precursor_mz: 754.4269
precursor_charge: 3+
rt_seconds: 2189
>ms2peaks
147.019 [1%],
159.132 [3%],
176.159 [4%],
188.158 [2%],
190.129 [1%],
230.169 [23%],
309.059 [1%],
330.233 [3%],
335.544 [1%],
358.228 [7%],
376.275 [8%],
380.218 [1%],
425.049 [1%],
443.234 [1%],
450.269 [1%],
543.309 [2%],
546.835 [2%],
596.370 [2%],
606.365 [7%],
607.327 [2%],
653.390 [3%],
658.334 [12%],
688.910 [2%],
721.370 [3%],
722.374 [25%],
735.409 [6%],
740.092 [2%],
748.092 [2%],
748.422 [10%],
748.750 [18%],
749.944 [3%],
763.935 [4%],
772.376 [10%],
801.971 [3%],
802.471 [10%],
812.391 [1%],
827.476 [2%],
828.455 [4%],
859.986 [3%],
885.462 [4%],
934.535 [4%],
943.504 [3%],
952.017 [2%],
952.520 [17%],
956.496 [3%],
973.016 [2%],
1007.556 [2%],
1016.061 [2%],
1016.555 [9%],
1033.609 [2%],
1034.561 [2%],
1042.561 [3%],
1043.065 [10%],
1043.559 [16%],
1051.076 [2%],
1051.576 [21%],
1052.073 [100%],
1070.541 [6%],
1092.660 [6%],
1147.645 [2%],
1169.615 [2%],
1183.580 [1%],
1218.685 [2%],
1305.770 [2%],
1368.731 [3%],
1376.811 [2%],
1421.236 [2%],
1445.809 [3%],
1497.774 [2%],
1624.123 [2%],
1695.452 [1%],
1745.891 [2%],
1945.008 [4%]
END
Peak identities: 376.275: y1; 606.365: y3; 735.409: y4; 1092.660: y5; 546.835: y5^2; 596.370: y6^2; 1305.770: y7; 653.390: y7^2; 1376.811: y8; 688.910: y8^2; 802.471: y10^2; 859.986: y11^2; 952.520: y13^2; 358.228: b1; 543.309: b3; 658.334: b4; 772.376: b5; 885.462: b6; 956.496: b7; 1070.541: b8; 1169.615: b9; 763.935: b10^2; 828.455: b11^2; 943.504: b13^2; 330.233: a1; 748.422: precursor-H2O^3; 748.750: precursor-NH3^3; 230.169: tag ion
Best match: (+229.16)-QGQDNLANVK(+229.16)ETEK(+229.16) (0.99)
Formula: C88[13C]12H168N23[15N]3O32; Error: -1.9 ppm; Bond coverage: 11 of 13; From protein: Endoplasmic reticulum resident protein 29 (ERP29, A0ABI8AEB0); Position in protein: 183-196; Measured neutral mass: 2260.259 Da

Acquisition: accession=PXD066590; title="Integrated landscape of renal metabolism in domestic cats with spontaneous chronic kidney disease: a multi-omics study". The sample was obtained from Felis catus. Experimental condition: material: kidney cortex. Digestion protease: trypsin. Instrument = Orbitrap Fusion Lumos.